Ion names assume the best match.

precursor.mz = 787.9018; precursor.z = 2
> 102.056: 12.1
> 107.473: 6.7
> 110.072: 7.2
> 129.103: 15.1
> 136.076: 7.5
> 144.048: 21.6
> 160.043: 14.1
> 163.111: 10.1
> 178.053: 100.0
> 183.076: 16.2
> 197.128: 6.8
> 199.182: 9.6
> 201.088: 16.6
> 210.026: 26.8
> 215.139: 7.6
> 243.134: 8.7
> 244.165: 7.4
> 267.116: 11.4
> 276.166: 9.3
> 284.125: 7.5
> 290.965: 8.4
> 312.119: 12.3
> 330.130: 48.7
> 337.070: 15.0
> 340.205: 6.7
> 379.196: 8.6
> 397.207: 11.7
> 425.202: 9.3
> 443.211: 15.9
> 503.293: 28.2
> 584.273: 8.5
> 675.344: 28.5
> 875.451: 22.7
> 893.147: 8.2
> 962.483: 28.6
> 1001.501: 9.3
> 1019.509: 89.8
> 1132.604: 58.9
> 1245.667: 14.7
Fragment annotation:
1019.509: y11
1132.604: y12
330.130: b3
962.483: y10
675.344: y7
503.293: y5
875.451: y9
201.088: b2
183.076: b2-H2O
443.211: b4
1245.667: y13
312.119: b3-H2O
102.056: a1
425.202: b4-H2O
1001.501: y11-H2O
276.166: y2
243.134: int. EI
215.139: int. EI-CO
Top hit: EAEILGSSLGDGAVTR (prob. 99%)
Molecular formula: C65H111N19O26
Theoretical neutral mass: 1573.7948 Da
Bond coverage: 9 of 15
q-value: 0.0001
Neutral mass: 1573.789 Da
Residues whose order the peaks leave open: E1-A2, S8-L9, G10-D11, G12-V14, T15-R16

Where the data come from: Proteins were subjected to digestion with trypsin. For these measurements the instrument was Q Exactive and fragmentation was done by HCD.